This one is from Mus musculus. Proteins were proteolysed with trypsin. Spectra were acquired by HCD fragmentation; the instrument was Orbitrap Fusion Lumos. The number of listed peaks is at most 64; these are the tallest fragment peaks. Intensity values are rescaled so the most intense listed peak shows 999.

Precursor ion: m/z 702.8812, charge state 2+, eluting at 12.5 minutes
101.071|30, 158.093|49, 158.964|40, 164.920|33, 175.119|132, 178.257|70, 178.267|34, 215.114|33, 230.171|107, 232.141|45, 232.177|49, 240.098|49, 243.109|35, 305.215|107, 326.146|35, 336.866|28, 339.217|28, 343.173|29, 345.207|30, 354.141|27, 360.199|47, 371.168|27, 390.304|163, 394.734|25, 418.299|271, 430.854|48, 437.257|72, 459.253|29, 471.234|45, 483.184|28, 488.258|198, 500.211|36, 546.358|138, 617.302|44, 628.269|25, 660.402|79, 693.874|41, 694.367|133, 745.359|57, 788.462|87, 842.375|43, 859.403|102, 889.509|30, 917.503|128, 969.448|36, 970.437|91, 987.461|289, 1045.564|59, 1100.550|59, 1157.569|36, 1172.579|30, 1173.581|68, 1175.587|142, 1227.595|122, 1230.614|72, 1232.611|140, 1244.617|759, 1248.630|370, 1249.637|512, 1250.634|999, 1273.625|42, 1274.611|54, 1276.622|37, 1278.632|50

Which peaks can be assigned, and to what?
- 175.119: y1 +R
- 232.141: y2 +G
- 360.199: y3 +Q
- 488.258: y4 +Q
- 617.302: y5 +E
- 745.359: y6 +Q
- 859.403: y7 +N
- 987.461: y8 +Q
- 418.299: b1 +[+304.2071]-I
- 546.358: b2 +Q
- 660.402: b3 +N
- 788.462: b4 +Q
- 917.503: b5 +E
- 1045.564: b6 +Q
- 158.093: y1-NH3
- 215.114: y2-NH3
- 343.173: y3-NH3
- 471.234: y4-NH3
- 842.375: y7-NH3
- 969.448: y8-H2O
- 970.437: y8-NH3
- 390.304: a1
- 889.509: a5
- 693.874: prec-H2O^2
- 694.367: prec-NH3^2
- 371.168: int(QNQ)
- 500.211: int(QNQE)
- 101.071: imm. Q
- 305.215: whole tag

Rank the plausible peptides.
[+304.2071]-IQNQEQQGR
Chance of being right: 0.99
Other contenders: none close

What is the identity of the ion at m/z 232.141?
The signal at m/z 232.141 is annotated y2: the last 2 residues (GR), charge 1+.

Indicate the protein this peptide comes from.
Titin (Ttn, A2ASS6), residues 35158 to 35166.

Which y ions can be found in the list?
y1, y2, y3, y4, y5, y6, y7 and y8.

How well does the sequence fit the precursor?
The mass error is +2.6 ppm, as the calculated m/z is 702.8794.